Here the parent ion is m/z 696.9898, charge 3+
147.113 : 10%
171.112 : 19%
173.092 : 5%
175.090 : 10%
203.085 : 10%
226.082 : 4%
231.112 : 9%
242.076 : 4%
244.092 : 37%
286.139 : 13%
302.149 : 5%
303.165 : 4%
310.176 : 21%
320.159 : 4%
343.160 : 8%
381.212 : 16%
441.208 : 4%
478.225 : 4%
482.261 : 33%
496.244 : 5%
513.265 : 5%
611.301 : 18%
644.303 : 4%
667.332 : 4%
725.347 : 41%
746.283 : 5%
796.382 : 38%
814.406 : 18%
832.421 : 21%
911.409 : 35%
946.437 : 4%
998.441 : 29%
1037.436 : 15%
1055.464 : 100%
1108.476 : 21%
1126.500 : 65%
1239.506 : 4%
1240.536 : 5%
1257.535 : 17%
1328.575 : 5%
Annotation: y1 147.11; y2 310.18; y3 381.21; y4 482.26; y5 611.30; y6 725.35; y7 796.38; y8 911.41; y9 998.44; y10 1055.46; y11 1126.50; y12 1257.54; y13 1328.58; b2 171.11; b3 286.14; b5 513.27; b8 832.42; y11-H2O 1108.48; b5-NH3 496.24; b8-H2O 814.41; b9-NH3 946.44; int TA 173.09; int AM-CO 175.09; int AM 203.09; int DQ 244.09; int FTA-H2O 302.15; int FTA 320.16; int DQV 343.16
Leading candidate: GLDQVFTAMAGSDANETAYK (confidence 99%)
Mods: none
Calculated monoisotopic mass: 2087.9470 Da
Error: +0.3 ppm
Protein match: 4-aminobutyrate aminotransferase (SMACR_01953, A0A8S8ZN27)
Residues: 170-189
Species: Sordaria macrospora
Precursor neutral mass: 2087.948 Da
Order taken from the database: G1-L2, Q4-V5, F6-T7

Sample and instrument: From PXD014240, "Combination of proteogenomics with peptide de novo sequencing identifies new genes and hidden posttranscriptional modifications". Organism of origin: Sordaria macrospora. Sample details: strain: R19027 (wild type); genotype: wild type; genome: PRJNA391581; material: mycelium; time: 7 days; medium: BMM liquid medium; method: trypsin digestion, pH 8. Enzyme used for proteolysis: trypsin.